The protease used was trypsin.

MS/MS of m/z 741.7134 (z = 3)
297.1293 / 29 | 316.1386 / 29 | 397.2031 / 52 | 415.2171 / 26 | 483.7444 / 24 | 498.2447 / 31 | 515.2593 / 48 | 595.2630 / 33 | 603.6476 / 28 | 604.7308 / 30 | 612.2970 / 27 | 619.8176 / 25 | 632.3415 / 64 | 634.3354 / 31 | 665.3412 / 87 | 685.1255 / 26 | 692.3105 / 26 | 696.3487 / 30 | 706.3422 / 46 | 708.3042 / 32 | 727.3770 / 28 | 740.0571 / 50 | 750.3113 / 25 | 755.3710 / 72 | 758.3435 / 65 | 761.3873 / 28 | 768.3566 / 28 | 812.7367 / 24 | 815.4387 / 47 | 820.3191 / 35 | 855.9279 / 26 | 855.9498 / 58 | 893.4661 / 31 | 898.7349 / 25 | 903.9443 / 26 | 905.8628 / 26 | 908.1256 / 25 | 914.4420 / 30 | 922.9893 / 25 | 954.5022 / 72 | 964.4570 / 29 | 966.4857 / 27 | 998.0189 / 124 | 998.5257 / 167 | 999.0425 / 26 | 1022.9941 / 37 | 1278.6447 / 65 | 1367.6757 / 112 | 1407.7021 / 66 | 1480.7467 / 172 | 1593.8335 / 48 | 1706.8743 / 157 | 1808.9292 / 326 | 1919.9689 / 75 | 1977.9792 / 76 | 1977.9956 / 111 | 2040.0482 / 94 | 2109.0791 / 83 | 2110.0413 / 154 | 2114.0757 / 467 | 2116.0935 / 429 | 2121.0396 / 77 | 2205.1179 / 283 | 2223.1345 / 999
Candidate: IDSVTNLLEQGHTPESLLEK
Certainty: 90%
Competing matches: nothing close
Modifications: none
Error: -11.1 ppm
Intensity explained: 44%
Bonds covered: 9 of 19
Order not fixed by the main ion series: T5-N6, Q10-T13, P14-K20
Fragment annotation: 2223.1345 = precursor, 1808.9292 = y16, 1480.7467 = y13, 998.5257 = y18^2+ M+1, 2110.0413 = y19, 998.0189 = y18^2+, 1367.6757 = y12, 1977.9956 = y18-17, 954.5022 = y17^2+, 397.2031 = b4-18, 1593.8335 = y14, 815.4387 = y7, 498.2447 = b5-18, 696.3487 = b13-17^2+, 612.2970 = b6-18, 415.2171 = b4, 619.8176 = y11^2+